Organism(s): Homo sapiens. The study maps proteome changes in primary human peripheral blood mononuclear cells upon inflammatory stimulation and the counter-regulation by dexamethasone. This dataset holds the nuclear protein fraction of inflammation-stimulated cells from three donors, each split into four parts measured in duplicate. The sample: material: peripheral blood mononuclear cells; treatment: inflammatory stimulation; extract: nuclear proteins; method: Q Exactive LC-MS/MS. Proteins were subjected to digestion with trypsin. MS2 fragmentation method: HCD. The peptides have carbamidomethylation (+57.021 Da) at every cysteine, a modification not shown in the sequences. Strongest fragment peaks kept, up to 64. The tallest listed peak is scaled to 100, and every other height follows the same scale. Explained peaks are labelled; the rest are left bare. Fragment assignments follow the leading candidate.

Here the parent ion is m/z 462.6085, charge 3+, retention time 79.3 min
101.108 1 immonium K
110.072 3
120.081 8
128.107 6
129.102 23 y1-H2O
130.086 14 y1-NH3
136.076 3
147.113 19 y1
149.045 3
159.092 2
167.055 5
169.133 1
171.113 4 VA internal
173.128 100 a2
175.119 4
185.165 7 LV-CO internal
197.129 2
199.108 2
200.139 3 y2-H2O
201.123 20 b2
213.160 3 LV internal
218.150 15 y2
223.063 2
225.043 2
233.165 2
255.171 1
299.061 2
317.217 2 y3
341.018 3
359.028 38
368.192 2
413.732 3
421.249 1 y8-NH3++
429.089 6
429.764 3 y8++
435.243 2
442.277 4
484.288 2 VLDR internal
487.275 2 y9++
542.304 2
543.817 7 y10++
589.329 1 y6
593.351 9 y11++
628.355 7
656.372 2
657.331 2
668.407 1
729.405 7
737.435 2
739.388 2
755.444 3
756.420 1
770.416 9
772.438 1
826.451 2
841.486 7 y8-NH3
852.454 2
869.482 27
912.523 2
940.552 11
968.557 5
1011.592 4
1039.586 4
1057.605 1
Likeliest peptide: SLVLDRLASNVAK (confidence 99%)
Precursor mass error: -0.1 ppm; Explained intensity: 55%; Organism: Homo sapiens; Order not shown by the fragments: S1-L2, R6-L7, A8-N10